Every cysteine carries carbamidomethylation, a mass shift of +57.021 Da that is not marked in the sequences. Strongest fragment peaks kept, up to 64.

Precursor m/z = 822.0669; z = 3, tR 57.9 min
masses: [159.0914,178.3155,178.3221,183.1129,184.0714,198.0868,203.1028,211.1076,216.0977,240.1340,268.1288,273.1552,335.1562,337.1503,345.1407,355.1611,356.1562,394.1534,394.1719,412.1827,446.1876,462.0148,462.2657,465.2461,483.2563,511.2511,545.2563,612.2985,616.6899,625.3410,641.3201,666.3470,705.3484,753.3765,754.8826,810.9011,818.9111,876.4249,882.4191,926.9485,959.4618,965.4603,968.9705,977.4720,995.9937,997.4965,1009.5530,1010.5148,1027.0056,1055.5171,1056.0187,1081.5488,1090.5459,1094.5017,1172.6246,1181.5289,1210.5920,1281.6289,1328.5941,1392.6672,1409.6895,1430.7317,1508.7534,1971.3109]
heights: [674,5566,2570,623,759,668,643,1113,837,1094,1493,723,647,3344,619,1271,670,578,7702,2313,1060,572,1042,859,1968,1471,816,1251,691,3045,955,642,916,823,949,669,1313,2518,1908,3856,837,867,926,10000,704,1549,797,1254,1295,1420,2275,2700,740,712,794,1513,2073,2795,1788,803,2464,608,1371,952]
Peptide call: (pyro)-QVGSGVTTDQVQAEAKESGPTTYK (confidence 0.99)
Calculated monoisotopic mass: 2463.1765 Da | Error: +1.0 ppm | Order not shown by the fragments: Q1-V2, G19-K24
Assigned peaks:
| m/z | ion |
|---|---|
| 666.3470 | y6+ |
| 753.3765 | y7+ |
| 882.4191 | y8+ |
| 1010.5148 | y9+ |
| 1081.5488 | y10+ |
| 1210.5920 | y11+ |
| 1281.6289 | y12+ |
| 641.3201 | y12++ |
| 1409.6895 | y13+ |
| 705.3484 | y13++ |
| 1508.7534 | y14+ |
| 754.8826 | y14++ |
| 818.9111 | y15++ |
| 876.4249 | y16++ |
| 926.9485 | y17++ |
| 977.4720 | y18++ |
| 1027.0056 | y19++ |
| 211.1076 | b2+ |
| 268.1288 | b3+ |
| 355.1611 | b4+ |
| 412.1827 | b5+ |
| 511.2511 | b6+ |
| 612.2985 | b7+ |
| 1392.6672 | y13-NH3+ |
| 337.1503 | b4-H2O+ |
| 394.1719 | b5-H2O+ |
| 183.1129 | a2+ |
| 240.1340 | a3+ |
| 483.2563 | a6+ |
| 203.1028 | internal TT |
| 345.1407 | internal TDQ |
| 446.1876 | internal TTDQ |

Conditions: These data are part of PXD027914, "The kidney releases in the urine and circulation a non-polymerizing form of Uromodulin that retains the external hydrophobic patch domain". Species: Homo sapiens. The sample: method: Orbitrap Fusion Lumos, trypsin digest, EThcD. Digestion enzyme: trypsin. Fragmentation = HCD.